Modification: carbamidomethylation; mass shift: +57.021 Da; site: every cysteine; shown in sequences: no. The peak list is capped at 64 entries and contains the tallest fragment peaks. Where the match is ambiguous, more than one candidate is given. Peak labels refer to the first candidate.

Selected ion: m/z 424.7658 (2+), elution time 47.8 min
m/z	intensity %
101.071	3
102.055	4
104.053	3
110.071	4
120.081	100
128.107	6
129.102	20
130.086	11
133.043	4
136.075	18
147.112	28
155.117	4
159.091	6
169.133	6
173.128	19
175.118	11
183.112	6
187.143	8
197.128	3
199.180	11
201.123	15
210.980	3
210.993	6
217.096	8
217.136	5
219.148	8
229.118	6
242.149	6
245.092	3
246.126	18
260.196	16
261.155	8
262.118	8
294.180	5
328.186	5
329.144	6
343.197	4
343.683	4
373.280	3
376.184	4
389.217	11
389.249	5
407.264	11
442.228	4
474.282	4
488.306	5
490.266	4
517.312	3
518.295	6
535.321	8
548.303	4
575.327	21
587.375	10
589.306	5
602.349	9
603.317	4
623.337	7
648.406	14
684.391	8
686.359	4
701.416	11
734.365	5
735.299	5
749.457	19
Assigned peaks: y1 +K at 147.11, y2 +L at 260.20, y3 +F at 407.26, y4 +Q at 535.32, y5 +I at 648.41, y6 +T at 749.46, b2 +VT at 201.12, y1-18 at 129.10, y1-17 at 130.09, y4-18 at 517.31, y4-17 at 518.30, b2-18 at 183.11, a2 at 173.13, internal IQ at 242.15, internal TIQ at 343.20, internal IQF at 389.22, internal TIQF at 490.27, Q immonium at 101.07, F immonium at 120.08
Top hit: VTIQFLK, confident
Formula: C41H69N9O10 | Calculated mass: 847.5167 Da | Intensity explained: 51% | Bonds covered: 6 of 6 | Observed mass: 847.517 Da
Likely interfering peptide: FNVDIIK, 2+, precursor 424.75. Ions: b2 at 262.12, y3 at 373.28, y4 at 488.31, y5 at 587.38, y6 at 701.42

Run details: Material from Actinia fragacea was analysed. Sample details: material: nematocysts; extract: SDT buffer protein extract, trypsin digest. The proteins were cleaved with trypsin. Mass spectrometer used: Q Exactive HF.